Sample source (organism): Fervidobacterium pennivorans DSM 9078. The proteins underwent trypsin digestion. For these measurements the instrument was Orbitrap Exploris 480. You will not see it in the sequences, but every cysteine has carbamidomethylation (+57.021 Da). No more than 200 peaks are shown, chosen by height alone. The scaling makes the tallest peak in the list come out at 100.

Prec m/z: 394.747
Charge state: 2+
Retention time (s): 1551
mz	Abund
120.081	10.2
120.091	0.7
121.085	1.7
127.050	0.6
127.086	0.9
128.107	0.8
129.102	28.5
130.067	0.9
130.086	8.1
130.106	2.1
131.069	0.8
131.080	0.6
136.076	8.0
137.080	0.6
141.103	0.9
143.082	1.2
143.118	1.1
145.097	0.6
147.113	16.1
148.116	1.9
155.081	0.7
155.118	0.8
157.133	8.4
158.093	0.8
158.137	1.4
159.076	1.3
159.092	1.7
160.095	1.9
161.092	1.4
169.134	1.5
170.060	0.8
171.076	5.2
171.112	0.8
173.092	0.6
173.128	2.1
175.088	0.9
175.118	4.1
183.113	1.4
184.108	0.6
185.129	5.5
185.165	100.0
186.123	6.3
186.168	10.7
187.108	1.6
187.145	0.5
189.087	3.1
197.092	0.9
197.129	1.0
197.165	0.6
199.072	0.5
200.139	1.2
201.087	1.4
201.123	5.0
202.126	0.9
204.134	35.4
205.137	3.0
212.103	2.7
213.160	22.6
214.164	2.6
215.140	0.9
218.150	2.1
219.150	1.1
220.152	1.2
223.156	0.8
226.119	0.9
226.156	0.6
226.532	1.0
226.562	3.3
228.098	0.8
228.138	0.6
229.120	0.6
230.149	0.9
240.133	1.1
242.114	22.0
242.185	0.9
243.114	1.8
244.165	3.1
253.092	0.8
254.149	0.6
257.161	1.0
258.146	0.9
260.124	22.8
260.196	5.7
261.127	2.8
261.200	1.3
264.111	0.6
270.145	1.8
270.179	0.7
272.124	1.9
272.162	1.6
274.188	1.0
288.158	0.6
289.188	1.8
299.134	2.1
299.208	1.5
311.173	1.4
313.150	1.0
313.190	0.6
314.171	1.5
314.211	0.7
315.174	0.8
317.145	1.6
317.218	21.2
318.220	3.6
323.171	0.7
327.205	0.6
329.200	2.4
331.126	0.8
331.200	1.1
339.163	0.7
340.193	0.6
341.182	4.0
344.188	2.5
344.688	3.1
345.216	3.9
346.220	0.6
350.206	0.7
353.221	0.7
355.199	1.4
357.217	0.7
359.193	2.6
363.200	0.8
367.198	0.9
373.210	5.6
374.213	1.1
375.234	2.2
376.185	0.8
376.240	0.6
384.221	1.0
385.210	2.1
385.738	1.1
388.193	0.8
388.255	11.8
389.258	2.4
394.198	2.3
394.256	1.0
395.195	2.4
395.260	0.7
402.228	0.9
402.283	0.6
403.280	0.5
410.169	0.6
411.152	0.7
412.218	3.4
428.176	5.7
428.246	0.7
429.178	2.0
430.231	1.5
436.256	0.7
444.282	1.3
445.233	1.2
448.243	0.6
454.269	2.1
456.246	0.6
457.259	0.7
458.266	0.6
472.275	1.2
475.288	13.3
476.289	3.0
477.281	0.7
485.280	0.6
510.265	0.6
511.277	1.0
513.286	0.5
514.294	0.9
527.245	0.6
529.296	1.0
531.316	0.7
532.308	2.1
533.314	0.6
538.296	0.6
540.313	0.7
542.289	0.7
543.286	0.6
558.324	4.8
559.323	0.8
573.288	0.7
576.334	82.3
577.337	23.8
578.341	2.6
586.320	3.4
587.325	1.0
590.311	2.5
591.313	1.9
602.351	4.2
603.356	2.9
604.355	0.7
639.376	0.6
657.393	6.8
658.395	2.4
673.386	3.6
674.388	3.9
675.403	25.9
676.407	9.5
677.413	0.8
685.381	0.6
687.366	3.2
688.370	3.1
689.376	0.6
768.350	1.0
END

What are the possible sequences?
IVTSALGK
Posterior probability: 99%

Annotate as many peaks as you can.
129.102 -> y1-18; 130.086 -> y1-17; 130.106 -> y1-18 13C; 131.080 -> internal SA-28; 143.118 -> internal LG-28; 147.113 -> y1; 148.116 -> y1 13C; 157.133 -> internal AL-28; 158.137 -> internal AL-28 13C; 159.076 -> internal SA; 161.092 -> internal TS-28; 171.076 -> internal TS-18; 171.112 -> internal LG; 173.128 -> internal VT-28; 183.113 -> internal VT-18; 185.129 -> internal AL; 185.165 -> a2; 186.123 -> y2-18; 186.168 -> a2 13C; 187.108 -> y2-17; 189.087 -> internal TS; 201.123 -> internal VT; 202.126 -> internal VT 13C; 204.134 -> y2; 205.137 -> y2 13C; 213.160 -> b2; 214.164 -> b2 13C; 242.114 -> internal TSA-18; 243.114 -> internal TSA-18 13C; 254.149 -> internal SAL-18; 260.124 -> internal TSA; 261.127 -> internal TSA 13C; 270.145 -> internal VTS-18; 272.162 -> internal SAL; 288.158 -> internal VTS; 299.208 -> y3-18; 314.211 -> b3; 317.218 -> y3; 318.220 -> y3 13C; 329.200 -> y7-18^2; 359.193 -> internal VTSA; 373.210 -> internal TSAL; 374.213 -> internal TSAL 13C; 385.738 -> precursor-18^2; 388.255 -> y4; 389.258 -> y4 13C; 444.282 -> a5; 454.269 -> b5-18; 472.275 -> b5; 475.288 -> y5; 476.289 -> y5 13C; 558.324 -> y6-18; 559.323 -> y6-18 13C; 576.334 -> y6; 577.337 -> y6 13C; 578.341 -> y6 13C2; 657.393 -> y7-18; 658.395 -> y7-18 13C; 675.403 -> y7; 676.407 -> y7 13C; 677.413 -> y7 13C2

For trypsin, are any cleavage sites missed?
No missed cleavages.